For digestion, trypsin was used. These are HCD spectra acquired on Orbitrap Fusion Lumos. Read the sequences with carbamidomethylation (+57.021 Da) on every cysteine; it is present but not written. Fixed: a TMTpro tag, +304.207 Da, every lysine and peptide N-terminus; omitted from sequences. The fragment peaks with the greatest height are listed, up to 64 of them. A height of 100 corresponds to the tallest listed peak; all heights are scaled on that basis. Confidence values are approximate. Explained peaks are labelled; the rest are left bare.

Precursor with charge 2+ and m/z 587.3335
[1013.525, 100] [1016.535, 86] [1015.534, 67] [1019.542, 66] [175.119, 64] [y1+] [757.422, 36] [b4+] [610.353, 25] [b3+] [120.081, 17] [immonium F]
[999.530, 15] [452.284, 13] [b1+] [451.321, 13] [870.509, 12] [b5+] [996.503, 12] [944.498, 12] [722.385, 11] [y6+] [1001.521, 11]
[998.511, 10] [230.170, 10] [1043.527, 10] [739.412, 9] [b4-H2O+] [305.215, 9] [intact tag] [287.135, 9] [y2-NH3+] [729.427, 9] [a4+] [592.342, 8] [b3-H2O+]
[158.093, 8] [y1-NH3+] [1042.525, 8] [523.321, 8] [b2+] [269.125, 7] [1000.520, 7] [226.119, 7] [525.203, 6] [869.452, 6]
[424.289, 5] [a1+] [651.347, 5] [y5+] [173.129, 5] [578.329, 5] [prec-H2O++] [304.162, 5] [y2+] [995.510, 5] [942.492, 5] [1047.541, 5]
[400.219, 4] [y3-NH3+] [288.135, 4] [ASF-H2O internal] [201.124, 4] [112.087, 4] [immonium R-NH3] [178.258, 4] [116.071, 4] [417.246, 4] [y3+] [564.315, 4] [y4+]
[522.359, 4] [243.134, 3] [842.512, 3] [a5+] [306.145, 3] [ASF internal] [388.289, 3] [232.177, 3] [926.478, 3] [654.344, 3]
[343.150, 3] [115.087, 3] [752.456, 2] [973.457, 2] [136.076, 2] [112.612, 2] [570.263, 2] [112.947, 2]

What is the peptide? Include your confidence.
FASFIER (0.99)

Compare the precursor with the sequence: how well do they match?
The calculated m/z comes out at 587.3330, for an error of +0.8 ppm.